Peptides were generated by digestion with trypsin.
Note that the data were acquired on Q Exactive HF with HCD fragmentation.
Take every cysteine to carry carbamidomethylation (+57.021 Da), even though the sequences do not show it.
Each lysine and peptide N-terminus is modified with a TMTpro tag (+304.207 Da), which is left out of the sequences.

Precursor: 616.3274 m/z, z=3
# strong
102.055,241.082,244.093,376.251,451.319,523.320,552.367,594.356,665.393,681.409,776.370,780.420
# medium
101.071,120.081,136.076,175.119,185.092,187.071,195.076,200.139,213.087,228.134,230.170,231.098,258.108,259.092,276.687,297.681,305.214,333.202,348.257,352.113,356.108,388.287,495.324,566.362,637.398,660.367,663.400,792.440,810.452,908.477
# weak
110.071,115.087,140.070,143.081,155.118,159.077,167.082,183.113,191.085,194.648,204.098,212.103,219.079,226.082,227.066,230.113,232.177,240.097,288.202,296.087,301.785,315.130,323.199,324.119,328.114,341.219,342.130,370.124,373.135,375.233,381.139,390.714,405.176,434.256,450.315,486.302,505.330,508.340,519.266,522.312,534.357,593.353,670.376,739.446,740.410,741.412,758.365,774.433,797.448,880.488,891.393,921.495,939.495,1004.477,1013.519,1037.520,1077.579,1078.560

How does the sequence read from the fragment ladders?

A neutral mass of 1845.960 Da follows from the precursor at m/z 616.3274 with charge 3+.

Beginning at water plus a proton (19.018), read the y ions from the C-terminus:
y1 451.319: +432.301 = K(+304.21)
y2 552.367: +101.048 = T
y3 681.409: +129.042 = E
y4 810.452: +129.043 = E
y5 939.495: +129.043 = E
From: last y ion; to: whole peptide (MH+); difference: 907.47 = a stretch of undetermined residues

Here is the b series, read from the N-terminus and starting from a proton (1.007):
b1 376.251: +375.244 = A with the terminal +304.21
b2 523.320: +147.069 = F
b3 594.356: +71.036 = A
b4 665.393: +71.037 = A
b5 780.420: +115.027 = D
b6 908.477: +128.057 = Q
b7 1037.520: +129.043 = E

So the match is AFAADQEEETK, and its mass works out to 1845.961 Da.

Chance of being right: 99%
Annotation:
* 594.356 = b3
* 451.319 = y1
* 665.393 = b4
* 552.367 = y2
* 523.320 = b2
* 780.420 = b5
* 376.251 = b1
* 241.082 = internal EE-H2O
* 681.409 = y3
* 102.055 = imm(E)
* 244.093 = internal DQ
* 305.214 = cleaved tag
* 187.071 = internal AD
* 101.071 = imm(Q)
* 258.108 = internal QE
* 810.452 = y4
* 259.092 = internal EE
* 908.477 = b6
* 663.400 = y3-H2O
* 213.087 = internal ET-H2O
* 231.098 = internal ET
* 566.362 = a3
* 792.440 = y4-H2O
* 348.257 = a1
* 120.081 = imm(F)
* 637.398 = a4
* 495.324 = a2
* 276.687 = y2^2
* 143.081 = internal AA
* 1037.520 = b7
* 939.495 = y5
* 315.130 = internal ADQ
* 240.097 = internal QE-H2O
* 373.135 = internal DQE
* 880.488 = a6
* 159.077 = internal AD-CO
* 115.087 = internal AA-CO
* 230.113 = internal QE-CO
* 534.357 = y2-H2O
* 405.176 = internal FAAD